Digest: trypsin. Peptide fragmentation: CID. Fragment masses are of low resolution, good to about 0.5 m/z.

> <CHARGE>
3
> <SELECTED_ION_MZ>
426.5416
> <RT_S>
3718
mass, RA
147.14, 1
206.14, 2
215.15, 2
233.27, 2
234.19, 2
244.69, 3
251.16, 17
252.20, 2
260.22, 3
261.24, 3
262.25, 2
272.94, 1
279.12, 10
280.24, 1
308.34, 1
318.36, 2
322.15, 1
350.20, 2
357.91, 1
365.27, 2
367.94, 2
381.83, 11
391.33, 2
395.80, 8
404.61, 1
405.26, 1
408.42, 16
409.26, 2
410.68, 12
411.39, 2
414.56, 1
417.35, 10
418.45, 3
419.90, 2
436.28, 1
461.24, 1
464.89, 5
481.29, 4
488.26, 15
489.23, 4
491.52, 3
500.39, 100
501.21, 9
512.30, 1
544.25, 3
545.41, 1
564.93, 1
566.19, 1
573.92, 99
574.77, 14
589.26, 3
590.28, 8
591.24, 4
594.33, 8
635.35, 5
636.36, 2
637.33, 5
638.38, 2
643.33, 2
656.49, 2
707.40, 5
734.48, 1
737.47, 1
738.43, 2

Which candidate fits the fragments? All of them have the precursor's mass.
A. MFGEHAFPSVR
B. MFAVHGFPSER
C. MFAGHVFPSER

Candidate C. The b and y ions that match come to 5 for A, 13 for B and 18 for C.

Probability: 99%
Peak labels: 500.39 = y9²⁺, 573.92 = y10²⁺, 251.16 = a2, 488.26 = y4, 279.12 = b2, 395.80 = b7²⁺, 635.35 = y5, 464.89 = y8²⁺, 489.23 = y4 13C, 244.69 = y4²⁺, 261.24 = b2-H2O, 544.25 = b5, 636.36 = y5 13C